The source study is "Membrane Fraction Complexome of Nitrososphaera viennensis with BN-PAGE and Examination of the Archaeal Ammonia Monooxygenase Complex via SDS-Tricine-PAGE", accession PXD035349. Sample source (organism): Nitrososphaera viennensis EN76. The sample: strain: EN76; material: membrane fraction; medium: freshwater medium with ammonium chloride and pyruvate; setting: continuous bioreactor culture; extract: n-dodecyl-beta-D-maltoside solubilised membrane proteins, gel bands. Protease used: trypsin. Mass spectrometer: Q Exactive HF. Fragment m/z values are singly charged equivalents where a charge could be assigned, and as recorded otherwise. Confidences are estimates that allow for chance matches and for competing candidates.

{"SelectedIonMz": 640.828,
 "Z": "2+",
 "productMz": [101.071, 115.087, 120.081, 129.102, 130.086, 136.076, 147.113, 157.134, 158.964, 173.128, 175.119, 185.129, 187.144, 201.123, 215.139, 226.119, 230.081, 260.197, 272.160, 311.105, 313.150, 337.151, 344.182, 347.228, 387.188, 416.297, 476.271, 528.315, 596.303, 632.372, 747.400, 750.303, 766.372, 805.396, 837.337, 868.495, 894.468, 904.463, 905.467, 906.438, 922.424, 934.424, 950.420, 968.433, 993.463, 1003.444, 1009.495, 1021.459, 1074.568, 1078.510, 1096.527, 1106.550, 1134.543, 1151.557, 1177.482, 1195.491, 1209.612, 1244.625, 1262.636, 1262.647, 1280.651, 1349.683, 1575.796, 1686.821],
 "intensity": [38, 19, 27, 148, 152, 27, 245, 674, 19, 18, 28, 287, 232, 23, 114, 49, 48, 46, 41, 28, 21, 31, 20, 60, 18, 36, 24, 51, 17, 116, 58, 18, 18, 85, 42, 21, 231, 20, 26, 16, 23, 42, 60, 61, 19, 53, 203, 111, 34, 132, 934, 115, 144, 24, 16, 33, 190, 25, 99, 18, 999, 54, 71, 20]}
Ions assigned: 147.113 is y1; 260.197 is y2; 347.228 is y3; 476.271 is y4; 632.372 is y5; 747.400 is y6; 894.468 is y7; 1009.495 is y8; 1096.527 is y9; 1209.612 is y10; 185.129 is b2; 272.160 is b3; 387.188 is b4; 934.424 is b8; 1021.459 is b9; 1134.543 is b10; 129.102 is y1-18; 130.086 is y1-17; 1078.510 is y9-18; 596.303 is y10-18^2; 1003.444 is b9-18; 157.134 is a2; 993.463 is a9; 1106.550 is a10; 1280.651 is precursor; 173.128 is internal-LS-28; 201.123 is internal-LS; 120.081 is immonium F
Top candidate: ALSDFDRESLK
Confidence in the match: almost certain
Not ruled out: nothing close
Elemental formula: C55H89N15O20
Cleavages seen: 10 of 10
Source protein: Uncharacterized protein (NVIE_028080, A0A060HKP0)
Location: 257-267
Measured neutral mass: 1279.641 Da